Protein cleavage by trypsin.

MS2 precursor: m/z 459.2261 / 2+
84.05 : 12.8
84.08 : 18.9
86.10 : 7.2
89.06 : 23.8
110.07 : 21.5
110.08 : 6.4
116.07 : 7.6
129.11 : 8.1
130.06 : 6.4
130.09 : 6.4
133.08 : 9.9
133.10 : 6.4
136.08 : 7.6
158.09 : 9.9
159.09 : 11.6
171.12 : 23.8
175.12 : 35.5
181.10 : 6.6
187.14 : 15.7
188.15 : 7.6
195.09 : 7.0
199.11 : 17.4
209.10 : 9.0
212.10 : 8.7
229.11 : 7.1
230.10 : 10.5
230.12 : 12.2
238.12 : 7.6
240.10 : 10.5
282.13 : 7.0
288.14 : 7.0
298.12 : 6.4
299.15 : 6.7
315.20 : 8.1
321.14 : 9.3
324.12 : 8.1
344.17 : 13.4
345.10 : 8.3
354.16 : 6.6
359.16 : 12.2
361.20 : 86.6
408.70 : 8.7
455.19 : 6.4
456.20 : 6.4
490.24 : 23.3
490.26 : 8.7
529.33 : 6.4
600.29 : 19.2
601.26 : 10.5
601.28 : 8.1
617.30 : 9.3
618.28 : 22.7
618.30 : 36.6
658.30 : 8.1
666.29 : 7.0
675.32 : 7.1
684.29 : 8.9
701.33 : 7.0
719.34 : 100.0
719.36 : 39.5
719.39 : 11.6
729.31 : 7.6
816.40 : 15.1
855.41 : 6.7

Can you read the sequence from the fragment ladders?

The precursor ion at m/z 459.2261 carries charge 2+, so its neutral mass is 916.438 Da.

y ladder (C-terminus first), start = water + proton (19.018):
y1 175.12: +156.10 = R
y2 361.20: +186.08 = W
y3 490.24: +129.04 = E
y4 618.30: +128.06 = Q
y5 719.34: +101.04 = T
y6 816.40: +97.06 = P
Difference between MH+ and the last y ion: 101.04 = T

TPTQEWR matches; calculated mass 916.440 Da.

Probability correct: 99%
Ions assigned:
158.09  y1-NH3
159.09  imm W
171.12  a2
175.12  y1
181.10  b2-H2O
199.11  b2
344.17  y2-NH3
361.20  y2
408.70  y6 2+
490.24  y3
600.29  y4-H2O
601.28  y4-NH3
618.30  y4
701.33  y5-H2O
719.34  y5
816.40  y6